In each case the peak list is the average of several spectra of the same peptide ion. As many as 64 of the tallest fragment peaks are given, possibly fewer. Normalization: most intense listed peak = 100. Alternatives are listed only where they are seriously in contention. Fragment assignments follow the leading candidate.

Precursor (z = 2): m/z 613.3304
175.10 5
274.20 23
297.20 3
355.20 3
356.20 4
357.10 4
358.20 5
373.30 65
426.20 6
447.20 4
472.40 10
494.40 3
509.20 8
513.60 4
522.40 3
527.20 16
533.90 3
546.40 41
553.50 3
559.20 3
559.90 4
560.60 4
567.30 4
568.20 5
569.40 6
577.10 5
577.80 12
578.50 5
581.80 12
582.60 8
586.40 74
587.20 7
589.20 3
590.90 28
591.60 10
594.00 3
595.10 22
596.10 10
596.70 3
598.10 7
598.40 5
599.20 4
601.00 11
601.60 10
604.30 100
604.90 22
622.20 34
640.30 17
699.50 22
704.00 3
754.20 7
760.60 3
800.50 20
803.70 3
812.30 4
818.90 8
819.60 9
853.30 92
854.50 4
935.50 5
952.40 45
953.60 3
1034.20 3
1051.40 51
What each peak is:
175.10: y1 +R
274.20: y2 +V
373.30: y3 +V
472.40: y4 +V
586.40: y5 +N
699.50: y6 +I
800.50: y7 +T
522.40: y9 2+ +NE
297.20: b3 +E(-18.01)AN
426.20: b4 +E
527.20: b5 +T
640.30: b6 +I
754.20: b7 +N
853.30: b8 +V
952.40: b9 +V
1051.40: b10 +V
355.20: y3-H2O
356.20: y3-NH3
569.40: y5-NH3
509.20: b5-H2O
622.20: b6-H2O
935.50: b9-NH3
604.30: p-H2O 2+
953.60: b9 isotope
Ranking: {"E(-18.01)ANETINVVVR": 0.99}
PTMs: cyclisation to pyroglutamate on E1
Formula: C52H88N16O18
Calculated monoisotopic mass: 1224.6462 Da
Intensity explained: 67%
Bond coverage: 9 of 10
Order not shown by the fragments: E1-A2

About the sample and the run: The specimen is from Schizosaccharomyces pombe. Acquired with CID fragmentation. Fragments were measured at unit resolution, so match them within 0.5 m/z.